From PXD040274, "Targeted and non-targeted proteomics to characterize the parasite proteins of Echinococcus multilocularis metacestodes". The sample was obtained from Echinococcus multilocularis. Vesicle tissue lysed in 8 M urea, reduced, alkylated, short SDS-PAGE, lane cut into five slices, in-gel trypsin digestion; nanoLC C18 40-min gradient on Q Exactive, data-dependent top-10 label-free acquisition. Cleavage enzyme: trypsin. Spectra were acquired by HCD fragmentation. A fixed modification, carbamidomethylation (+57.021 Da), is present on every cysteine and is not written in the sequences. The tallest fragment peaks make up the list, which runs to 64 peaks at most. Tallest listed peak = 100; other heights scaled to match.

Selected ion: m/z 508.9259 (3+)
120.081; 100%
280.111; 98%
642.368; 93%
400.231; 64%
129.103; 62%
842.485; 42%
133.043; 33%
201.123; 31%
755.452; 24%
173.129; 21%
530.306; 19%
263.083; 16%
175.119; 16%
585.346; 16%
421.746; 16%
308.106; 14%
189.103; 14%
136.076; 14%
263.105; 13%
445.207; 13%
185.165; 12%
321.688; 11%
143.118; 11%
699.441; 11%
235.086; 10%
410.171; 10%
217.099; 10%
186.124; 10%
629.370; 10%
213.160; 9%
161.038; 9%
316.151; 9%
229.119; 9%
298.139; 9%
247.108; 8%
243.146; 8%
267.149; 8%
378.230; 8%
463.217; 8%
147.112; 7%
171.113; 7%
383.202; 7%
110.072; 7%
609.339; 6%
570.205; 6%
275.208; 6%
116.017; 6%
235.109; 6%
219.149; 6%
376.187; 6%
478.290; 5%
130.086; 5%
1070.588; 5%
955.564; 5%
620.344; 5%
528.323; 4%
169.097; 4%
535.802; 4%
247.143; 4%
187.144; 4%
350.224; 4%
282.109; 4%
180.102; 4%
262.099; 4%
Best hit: CFFDISIGGKPAGR [99%]
Modifications: only the fixed ones | Calculated mass: 1523.7555 Da | Precursor mass error: +0.3 ppm | Intensity explained: 72% | Bonds covered: 10 of 13 | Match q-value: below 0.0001 | Protein's organism: Echinococcus multilocularis | Measured neutral mass: 1523.756 Da
Explained peaks:
m/z 120.081: immonium F
m/z 280.111: a2
m/z 642.368: y7
m/z 400.231: y4
m/z 842.485: y9
m/z 133.043: a1
m/z 201.123: internal-IS
m/z 755.452: y8
m/z 173.129: internal-IS-CO
m/z 175.119: y1
m/z 585.346: y6
m/z 421.746: y9²⁺
m/z 308.106: b2
m/z 263.105: internal-FD
m/z 321.688: y7²⁺
m/z 143.118: internal-IG-CO
m/z 410.171: internal-FFD
m/z 186.124: internal-GK
m/z 316.151: internal-DIS
m/z 229.119: internal-DI
m/z 298.139: internal-DIS-H2O
m/z 243.146: internal-GGK
m/z 378.230: y8²⁺
m/z 463.217: internal-FDIS
m/z 171.113: internal-IG
m/z 383.202: y4-NH3
m/z 609.339: y12²⁺
m/z 570.205: b4
m/z 235.109: internal-FD-CO
m/z 376.187: internal-FDI
m/z 478.290: y10²⁺
m/z 1070.588: y11
m/z 955.564: y10
m/z 528.323: y5
m/z 169.097: internal-PA
m/z 535.802: y11²⁺